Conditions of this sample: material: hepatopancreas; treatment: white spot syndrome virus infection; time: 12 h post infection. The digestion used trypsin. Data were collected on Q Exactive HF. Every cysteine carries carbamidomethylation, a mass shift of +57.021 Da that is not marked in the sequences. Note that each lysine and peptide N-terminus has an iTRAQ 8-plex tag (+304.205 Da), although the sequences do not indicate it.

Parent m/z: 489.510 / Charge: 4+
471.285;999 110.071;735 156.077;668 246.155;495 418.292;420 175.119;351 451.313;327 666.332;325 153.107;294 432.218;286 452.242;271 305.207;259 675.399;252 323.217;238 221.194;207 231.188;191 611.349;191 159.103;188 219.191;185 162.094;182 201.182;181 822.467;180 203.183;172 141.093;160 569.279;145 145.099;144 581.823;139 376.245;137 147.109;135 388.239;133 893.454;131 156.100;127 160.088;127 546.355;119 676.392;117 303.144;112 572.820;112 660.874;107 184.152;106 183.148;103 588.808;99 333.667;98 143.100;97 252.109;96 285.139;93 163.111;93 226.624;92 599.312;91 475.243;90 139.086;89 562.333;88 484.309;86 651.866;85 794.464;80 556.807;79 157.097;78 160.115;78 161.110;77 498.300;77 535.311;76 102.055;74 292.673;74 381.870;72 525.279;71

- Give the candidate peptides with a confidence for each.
  - M(+15.99)FVNHLNLPHGEAR (near certain, 99%)

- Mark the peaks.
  {"102.055": "imm(E)", "110.071": "imm(H)", "175.119": "y1", "246.155": "y2", "285.139": "y5^2", "333.667": "y6^2", "381.870": "y10^3", "432.218": "y4", "452.242": "b1", "475.243": "b5^2", "569.279": "y5", "588.808": "b7^2", "599.312": "b2", "666.332": "y6", "893.454": "y8"}

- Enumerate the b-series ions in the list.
  b1, b2, b5 and b7.

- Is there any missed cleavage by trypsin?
  None.

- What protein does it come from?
  C-type lectin (C7M84_007127, A0A3R7M7S8), residues 65 to 78 (other genes whose proteins hold it: 1).

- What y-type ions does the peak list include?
  y1, y2, y4, y5, y6, y8 and y10.